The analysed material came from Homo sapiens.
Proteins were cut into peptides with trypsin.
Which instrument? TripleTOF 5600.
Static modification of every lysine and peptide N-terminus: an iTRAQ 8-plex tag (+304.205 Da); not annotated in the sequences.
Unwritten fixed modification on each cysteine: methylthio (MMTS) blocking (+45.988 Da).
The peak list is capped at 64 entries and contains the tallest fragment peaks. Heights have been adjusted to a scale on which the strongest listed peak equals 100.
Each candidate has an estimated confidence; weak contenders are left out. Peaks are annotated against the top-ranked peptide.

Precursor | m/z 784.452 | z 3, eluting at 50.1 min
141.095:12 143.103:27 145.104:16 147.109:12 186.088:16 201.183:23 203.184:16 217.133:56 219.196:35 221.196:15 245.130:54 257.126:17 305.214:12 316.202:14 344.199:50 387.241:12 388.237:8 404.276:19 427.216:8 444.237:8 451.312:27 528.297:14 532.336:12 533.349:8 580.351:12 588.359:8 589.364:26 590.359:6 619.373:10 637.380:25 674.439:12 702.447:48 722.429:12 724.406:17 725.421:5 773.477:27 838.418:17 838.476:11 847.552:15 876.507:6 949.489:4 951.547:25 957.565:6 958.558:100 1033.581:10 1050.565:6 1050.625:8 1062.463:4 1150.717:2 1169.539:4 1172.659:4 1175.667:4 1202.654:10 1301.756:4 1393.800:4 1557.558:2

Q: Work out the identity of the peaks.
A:
y1 451.31
y2 580.35
y3 637.38
y4 724.41
y6 951.55
y7 1050.63
y10 1393.80
b1 404.28
b2 532.34
b3 589.36
b4 702.45
b5 773.48
b7 958.56
b10 1301.76
y3-H2O 619.37
y7-NH3 1033.58
internal-AGQ 257.13
intact tag 305.21

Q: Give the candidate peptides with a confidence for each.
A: VQGIAGQPFVVLNSGEK, 0.99

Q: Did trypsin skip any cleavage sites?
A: No, none.

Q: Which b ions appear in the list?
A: b1, b2, b3, b4, b5, b7 and b10.